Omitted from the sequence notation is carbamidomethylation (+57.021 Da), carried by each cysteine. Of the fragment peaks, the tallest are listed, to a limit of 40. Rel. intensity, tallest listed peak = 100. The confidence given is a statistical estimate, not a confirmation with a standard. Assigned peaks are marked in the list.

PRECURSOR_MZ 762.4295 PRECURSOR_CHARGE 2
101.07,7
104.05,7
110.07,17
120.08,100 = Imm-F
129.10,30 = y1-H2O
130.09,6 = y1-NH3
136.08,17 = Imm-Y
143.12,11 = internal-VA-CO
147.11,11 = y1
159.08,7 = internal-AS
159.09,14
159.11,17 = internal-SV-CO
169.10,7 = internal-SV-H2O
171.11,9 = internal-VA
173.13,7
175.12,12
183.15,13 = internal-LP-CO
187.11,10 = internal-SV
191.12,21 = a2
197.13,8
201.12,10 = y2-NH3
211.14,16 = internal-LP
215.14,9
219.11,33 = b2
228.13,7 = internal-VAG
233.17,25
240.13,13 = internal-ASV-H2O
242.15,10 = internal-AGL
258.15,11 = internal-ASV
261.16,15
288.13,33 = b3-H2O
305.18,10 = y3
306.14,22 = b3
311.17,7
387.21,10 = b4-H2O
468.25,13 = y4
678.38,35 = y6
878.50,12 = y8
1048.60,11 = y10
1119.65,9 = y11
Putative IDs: {"FASVAGLSLPLYSAK": "near certain, 99%"}
Modifications: none | Formula: C72H114N16O20 | Precursor mass error: +3.2 ppm | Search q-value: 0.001

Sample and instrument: The sample is from Macrostomum lignano. Sample conditions: strain: DV1. Enzyme: trypsin. Acquisition: HCD on Q Exactive.